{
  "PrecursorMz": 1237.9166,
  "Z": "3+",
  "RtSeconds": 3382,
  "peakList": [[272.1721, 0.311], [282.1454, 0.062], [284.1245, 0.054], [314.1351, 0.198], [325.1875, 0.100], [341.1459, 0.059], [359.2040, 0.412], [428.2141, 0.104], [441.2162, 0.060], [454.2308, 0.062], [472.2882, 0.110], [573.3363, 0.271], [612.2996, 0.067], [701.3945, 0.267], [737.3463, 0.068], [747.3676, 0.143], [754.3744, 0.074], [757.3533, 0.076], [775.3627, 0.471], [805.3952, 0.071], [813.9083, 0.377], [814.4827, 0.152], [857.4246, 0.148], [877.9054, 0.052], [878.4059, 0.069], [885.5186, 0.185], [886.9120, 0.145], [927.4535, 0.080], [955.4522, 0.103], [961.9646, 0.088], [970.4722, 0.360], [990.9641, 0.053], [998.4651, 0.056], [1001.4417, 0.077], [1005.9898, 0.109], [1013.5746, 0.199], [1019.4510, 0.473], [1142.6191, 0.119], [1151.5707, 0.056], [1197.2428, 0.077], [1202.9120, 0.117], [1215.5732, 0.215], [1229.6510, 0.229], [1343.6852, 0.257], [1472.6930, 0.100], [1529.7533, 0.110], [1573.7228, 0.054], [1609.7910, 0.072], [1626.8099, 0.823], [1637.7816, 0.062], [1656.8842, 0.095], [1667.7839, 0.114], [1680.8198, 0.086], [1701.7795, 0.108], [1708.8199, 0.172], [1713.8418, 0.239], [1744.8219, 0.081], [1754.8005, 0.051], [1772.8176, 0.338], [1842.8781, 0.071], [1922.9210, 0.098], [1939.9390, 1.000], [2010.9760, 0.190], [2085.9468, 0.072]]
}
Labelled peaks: {"y18": 1939.9390, "y15": 1626.8099, "b8": 1019.4510, "y3": 359.2040, "y15 2+": 813.9083, "y18 2+": 970.4722, "b15": 1772.8176, "y2": 272.1721, "y5": 573.3363, "y6": 701.3945, "y12": 1343.6852, "y16": 1713.8418, "y11": 1229.6510, "b10": 1215.5732, "y9": 1013.5746, "int EPS": 314.1351, "y19": 2010.9760, "y8": 885.5186, "y7": 814.4827, "y16 2+": 857.4246, "b15 2+": 886.9120, "y10": 1142.6191, "y14": 1529.7533, "y4": 472.2882, "y19 2+": 1005.9898, "b14": 1701.7795, "int PVQ": 325.1875, "y18-NH3": 1922.9210, "y18-NH3 2+": 961.9646, "a15": 1744.8219, "b8-H2O": 1001.4417, "y15-NH3": 1609.7910, "b18": 2085.9468, "y17": 1842.8781, "y15-NH3 2+": 805.3952, "b15-NH3 2+": 878.4059, "int PVQE": 454.2308, "int PGE": 284.1245, "b13": 1573.7228, "b17-H2O 2+": 990.9641, "b15-H2O 2+": 877.9054, "b15-H2O": 1754.8005}
Suggested sequence: EK[+57.0215]EPSYPMPVQETQAPESPGENSEQALQTLSPR (prob. 0.25) / E[+57.0215]KEPSYPMPVQETQAPESPGENSEQALQTLSPR (prob. 0.20) / EKE[+57.0215]PSYPMPVQETQAPESPGENSEQALQTLSPR (prob. 0.15) / EKEPSYPM[+57.0215]PVQETQAPESPGENSEQALQTLSPR (prob. 0.10)
The peaks do not settle the modification site.

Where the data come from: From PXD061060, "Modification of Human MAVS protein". Taxonomy: Homo sapiens. The study maps succination sites on the human MAVS protein. MAVS was expressed in HEK293 cells, immunoprecipitated, gel-purified and digested with trypsin for LC-MS/MS identification of modified residues. Sample conditions: strain: HEK293; material: immunoprecipitated MAVS protein gel band; genotype: MAVS overexpression (plasmid transfection); time: 24 h after transfection; extract: MAVS immunoprecipitation, in-gel trypsin digest. Proteolytic enzyme: trypsin. The mass spectrometer used was Orbitrap Exploris 480, with HCD as the fragmentation method.